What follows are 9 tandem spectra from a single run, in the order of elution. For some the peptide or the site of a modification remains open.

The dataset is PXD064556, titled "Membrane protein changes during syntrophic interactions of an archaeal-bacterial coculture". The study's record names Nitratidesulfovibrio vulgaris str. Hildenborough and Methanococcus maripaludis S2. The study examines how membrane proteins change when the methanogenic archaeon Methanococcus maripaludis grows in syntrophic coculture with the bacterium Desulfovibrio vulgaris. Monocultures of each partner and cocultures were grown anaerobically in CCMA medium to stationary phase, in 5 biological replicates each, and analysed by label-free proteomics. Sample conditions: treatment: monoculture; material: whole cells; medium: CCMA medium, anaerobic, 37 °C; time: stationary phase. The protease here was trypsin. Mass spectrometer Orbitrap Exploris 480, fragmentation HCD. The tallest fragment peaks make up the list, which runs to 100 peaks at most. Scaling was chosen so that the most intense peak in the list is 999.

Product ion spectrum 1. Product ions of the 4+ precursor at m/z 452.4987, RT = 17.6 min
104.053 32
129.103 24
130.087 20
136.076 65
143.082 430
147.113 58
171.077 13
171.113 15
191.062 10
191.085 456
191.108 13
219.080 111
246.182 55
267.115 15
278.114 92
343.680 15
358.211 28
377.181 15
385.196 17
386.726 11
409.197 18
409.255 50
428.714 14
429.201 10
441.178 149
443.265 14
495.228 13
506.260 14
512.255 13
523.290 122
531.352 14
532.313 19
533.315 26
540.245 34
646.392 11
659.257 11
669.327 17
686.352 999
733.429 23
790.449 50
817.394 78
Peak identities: none
Matches: unassigned

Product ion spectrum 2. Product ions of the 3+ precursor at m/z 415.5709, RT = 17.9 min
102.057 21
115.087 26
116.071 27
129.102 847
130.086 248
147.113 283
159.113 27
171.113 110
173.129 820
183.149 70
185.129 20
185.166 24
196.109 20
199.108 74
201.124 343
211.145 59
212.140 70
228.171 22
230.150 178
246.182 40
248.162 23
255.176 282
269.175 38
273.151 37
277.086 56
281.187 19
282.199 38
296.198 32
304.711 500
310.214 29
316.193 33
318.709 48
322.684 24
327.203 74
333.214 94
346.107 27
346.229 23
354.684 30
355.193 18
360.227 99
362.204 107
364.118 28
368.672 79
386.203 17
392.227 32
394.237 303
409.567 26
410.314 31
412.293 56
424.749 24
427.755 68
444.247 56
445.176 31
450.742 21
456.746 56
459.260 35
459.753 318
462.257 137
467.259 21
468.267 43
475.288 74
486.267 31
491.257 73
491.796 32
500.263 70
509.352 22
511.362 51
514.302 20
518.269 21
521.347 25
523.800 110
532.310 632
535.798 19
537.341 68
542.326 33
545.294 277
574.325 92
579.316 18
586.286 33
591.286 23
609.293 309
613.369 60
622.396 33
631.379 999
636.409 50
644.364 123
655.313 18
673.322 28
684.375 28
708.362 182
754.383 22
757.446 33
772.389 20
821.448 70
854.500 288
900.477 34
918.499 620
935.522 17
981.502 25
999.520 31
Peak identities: none
Matches: no peptide assigned

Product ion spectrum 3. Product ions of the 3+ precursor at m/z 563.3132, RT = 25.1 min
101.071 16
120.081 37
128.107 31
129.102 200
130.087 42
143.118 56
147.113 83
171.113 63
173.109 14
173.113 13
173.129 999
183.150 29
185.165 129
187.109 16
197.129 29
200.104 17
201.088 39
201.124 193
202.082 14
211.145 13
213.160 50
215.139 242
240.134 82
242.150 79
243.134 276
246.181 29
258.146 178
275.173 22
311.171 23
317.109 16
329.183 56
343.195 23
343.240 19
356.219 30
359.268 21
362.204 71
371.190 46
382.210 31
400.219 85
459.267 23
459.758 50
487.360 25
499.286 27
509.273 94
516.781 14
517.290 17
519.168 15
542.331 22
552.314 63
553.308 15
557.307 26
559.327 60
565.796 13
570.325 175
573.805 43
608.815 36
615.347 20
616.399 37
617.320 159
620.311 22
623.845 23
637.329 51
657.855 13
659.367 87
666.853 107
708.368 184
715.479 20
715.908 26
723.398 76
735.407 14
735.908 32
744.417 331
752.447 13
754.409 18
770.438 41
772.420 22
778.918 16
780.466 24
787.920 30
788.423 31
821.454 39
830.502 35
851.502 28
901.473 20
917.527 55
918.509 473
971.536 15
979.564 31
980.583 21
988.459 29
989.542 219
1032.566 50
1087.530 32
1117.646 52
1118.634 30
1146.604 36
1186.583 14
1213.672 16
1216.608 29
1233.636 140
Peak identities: none
Matches: unknown
Part of the spectrum fits: SIGLAEKAPIAQFSQK (3+, m/z 563.32): y1 147.113, b2 201.124, b3 258.146, y2 275.173, y3 362.204, y4 509.273, y5 637.329, y6 708.368, b8 770.438, y7 821.454, y8 918.509, b10 980.583, y9 989.542

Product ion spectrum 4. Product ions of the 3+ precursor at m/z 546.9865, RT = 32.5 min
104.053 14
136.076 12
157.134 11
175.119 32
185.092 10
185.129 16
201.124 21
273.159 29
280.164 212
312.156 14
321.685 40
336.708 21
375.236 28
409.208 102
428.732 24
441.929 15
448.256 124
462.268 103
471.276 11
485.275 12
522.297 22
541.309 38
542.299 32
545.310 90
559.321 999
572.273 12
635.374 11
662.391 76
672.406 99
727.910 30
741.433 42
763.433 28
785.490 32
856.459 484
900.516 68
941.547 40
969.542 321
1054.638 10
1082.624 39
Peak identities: {"y11²⁺": 662.391, "precursor-NH3³⁺": 541.309, "y1": 175.119, "y12²⁺": 727.910, "y13²⁺": 763.433, "b2": 185.129, "y11³⁺": 441.929, "immonium M": 104.053, "a2": 157.134}
Matches: {"LAMPLNDRDIVILR": "80%", "something else": "20%"}
Further peaks fit a co-eluting peptide: KGVYPPVDILPSLSR (3+, m/z 547.65): y3 375.236, b4 448.256, y4 462.268, b5 545.310, y5 559.321, y6 672.406, b7 741.433, y7 785.490, b8 856.459, y8 900.516, b9 969.542, b10 1082.624

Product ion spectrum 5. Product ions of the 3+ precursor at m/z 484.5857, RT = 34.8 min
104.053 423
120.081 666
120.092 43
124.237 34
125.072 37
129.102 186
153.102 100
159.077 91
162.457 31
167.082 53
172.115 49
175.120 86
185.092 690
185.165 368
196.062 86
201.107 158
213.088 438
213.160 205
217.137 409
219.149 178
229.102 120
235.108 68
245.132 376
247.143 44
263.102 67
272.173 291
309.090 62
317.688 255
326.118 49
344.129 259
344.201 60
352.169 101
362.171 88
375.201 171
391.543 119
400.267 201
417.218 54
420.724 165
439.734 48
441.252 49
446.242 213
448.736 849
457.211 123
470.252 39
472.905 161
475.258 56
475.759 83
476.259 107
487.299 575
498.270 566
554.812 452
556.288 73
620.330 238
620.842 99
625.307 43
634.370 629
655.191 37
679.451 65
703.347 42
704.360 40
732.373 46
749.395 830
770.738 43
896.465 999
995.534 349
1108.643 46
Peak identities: none
Matches: none found

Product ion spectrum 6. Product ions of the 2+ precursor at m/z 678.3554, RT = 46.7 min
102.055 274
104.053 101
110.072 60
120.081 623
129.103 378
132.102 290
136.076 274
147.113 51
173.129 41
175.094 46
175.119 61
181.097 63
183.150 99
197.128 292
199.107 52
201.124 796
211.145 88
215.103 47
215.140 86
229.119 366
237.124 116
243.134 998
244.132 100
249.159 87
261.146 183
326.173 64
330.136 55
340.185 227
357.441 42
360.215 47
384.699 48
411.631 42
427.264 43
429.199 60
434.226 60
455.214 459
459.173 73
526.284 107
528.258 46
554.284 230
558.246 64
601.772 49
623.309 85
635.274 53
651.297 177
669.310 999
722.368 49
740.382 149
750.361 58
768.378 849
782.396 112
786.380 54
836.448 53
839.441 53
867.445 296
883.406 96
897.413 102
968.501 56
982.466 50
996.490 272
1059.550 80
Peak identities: {"int. PLEDVD": 669.310, "y2-H2O": 243.134, "a2": 201.124, "int. PLED": 455.214, "b2": 229.119, "y1": 132.102, "immonium E": 102.055, "b9": 996.490, "int. PLEDV": 554.284, "y2": 261.146, "b7": 782.396, "b8": 897.413, "int. EDVD": 459.173, "b3": 326.173, "int. DVDV": 429.199, "a9": 968.501, "y3": 360.215}
Matches: {"DIPLEDVDVVEI": "95%"}
Mods: none; Calculated mass: 1354.6868 Da; Precursor error: +7.0 ppm; Source protein: UPF0212 protein MMP1509 (MMP1509, P0CW69)

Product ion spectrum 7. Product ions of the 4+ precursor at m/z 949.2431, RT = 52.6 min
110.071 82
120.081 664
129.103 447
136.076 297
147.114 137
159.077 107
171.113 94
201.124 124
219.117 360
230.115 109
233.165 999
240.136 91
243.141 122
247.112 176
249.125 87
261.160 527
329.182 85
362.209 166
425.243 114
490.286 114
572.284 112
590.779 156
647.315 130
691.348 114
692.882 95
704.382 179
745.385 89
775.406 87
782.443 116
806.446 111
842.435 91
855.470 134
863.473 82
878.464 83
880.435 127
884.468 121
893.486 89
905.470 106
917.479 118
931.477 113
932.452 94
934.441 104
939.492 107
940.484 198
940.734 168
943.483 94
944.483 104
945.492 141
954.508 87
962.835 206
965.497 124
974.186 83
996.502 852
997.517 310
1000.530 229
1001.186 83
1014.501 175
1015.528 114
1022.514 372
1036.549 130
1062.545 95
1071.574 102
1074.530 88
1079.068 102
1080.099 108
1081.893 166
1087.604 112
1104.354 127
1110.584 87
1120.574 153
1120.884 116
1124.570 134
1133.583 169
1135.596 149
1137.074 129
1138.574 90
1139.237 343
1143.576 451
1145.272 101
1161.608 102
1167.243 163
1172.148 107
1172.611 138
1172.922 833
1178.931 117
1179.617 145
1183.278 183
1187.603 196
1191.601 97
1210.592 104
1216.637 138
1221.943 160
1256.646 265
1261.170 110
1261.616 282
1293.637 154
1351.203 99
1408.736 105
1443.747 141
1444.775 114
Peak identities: none
Matches: no confident match
Part of the spectrum fits: M[Oxidation]VSAANHPNIELITFAEIKNIDGYIGNFDVTLEK (4+, m/z 948.99): y1 147.114, b2 247.112, y4 490.286, y6 704.382, y8 965.497, y9 1022.514, y10 1135.596

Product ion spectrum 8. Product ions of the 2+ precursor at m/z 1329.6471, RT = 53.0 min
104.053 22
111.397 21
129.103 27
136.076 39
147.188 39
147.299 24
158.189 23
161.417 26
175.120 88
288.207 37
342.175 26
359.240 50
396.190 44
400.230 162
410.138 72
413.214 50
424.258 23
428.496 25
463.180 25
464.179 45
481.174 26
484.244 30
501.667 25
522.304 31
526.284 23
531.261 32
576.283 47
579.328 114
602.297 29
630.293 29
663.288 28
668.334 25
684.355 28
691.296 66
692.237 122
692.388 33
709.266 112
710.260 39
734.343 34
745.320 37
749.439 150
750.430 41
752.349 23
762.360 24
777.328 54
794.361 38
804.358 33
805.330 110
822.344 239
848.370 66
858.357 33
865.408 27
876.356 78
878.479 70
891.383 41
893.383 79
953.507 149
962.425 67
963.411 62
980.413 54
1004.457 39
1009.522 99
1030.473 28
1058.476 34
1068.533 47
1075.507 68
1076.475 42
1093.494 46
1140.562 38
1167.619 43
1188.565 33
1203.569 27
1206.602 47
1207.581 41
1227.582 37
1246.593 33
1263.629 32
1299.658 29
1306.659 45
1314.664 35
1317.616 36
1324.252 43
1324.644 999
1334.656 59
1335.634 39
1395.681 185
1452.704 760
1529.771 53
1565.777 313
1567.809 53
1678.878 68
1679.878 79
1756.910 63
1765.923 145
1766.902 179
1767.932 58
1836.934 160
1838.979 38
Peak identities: none
Matches: unidentified

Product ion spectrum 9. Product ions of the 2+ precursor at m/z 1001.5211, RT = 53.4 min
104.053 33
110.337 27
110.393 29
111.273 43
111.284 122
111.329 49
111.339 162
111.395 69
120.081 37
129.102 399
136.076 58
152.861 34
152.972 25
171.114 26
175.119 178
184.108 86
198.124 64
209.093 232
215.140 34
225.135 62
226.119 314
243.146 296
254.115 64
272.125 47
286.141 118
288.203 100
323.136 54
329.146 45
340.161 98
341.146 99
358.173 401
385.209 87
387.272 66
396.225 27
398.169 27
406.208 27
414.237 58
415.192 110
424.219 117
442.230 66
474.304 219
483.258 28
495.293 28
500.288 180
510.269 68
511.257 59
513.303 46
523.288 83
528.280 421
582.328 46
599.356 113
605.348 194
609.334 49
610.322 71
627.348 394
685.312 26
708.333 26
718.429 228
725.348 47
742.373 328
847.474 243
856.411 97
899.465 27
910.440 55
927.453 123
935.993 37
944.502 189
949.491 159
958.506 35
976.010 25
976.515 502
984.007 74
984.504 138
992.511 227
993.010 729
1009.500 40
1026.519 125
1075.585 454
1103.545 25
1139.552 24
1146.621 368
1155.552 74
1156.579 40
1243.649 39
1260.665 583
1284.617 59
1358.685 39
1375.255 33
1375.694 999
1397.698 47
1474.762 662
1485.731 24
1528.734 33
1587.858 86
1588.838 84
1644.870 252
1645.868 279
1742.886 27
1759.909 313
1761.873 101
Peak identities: none
Matches: not identified